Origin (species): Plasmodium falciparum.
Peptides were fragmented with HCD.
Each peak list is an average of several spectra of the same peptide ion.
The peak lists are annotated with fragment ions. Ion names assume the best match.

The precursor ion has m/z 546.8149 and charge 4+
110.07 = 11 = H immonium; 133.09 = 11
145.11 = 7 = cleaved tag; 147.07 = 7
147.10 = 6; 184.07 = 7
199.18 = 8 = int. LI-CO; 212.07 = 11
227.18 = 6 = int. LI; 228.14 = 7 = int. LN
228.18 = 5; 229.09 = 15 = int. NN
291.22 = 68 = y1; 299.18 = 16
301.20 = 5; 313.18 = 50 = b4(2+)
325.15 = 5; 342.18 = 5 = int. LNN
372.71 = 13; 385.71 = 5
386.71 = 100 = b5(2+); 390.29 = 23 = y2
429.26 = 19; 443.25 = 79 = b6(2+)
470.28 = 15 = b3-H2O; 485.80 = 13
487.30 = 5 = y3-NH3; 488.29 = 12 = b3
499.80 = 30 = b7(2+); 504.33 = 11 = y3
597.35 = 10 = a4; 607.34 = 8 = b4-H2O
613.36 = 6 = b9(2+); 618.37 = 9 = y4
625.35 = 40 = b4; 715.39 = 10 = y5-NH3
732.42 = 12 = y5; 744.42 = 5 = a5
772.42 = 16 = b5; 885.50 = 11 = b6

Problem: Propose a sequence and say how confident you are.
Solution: [+144.1021]-ELTHFLILNNINNNVK[+144.1021] [0.99]